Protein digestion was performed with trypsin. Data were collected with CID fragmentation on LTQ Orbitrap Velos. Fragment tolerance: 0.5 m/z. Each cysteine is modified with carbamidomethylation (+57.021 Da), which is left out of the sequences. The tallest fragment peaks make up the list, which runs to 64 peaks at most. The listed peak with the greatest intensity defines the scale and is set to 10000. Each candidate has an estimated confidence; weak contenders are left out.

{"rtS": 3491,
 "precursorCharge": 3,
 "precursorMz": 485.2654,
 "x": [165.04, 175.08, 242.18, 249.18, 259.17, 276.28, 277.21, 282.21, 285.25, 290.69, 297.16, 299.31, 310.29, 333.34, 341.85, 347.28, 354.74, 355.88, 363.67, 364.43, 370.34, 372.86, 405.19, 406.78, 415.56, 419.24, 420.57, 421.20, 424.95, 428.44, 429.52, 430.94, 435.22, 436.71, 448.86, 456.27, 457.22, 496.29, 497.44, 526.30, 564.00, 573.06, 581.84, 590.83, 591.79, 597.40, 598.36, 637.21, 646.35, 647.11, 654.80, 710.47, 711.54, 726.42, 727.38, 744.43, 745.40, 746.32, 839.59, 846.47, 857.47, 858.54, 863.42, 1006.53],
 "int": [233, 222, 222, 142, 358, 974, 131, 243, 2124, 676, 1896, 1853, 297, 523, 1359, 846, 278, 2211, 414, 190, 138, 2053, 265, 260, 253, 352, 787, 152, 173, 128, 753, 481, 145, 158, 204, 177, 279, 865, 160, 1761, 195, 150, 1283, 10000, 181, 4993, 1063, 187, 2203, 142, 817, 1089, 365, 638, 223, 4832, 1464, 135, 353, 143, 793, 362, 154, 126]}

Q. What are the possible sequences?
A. VRNNLIFTGEYK (99%)

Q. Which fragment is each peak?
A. 299.31 (b5++ or y5++), 310.29 (y2), 355.88 (b6++), 372.86 (y6++), 496.29 (y4), 497.44 (y4 iso1), 590.83 (y10-H2O++), 597.40 (b5 or y5), 654.80 (b11++), 710.47 (b6), 711.54 (b6 iso1), 726.42 (y6-H2O), 744.43 (y6), 745.40 (y6 iso1)

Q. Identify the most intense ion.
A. The peak at m/z 590.83 is the ion y10-H2O++, which here means the last 10 residues (NNLIFTGEYK), charge 2+ after loss of water.

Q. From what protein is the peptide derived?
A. Uridine phosphorylase (deoD, Q601A5, Mesomycoplasma hyopneumoniae), residues 42 to 53.

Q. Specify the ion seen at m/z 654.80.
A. The annotation at m/z 654.80 is b11++, which stands for the first 11 residues (VRNNLIFTGEY), charge 2+.

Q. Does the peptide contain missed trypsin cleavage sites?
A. 1 found, after R2.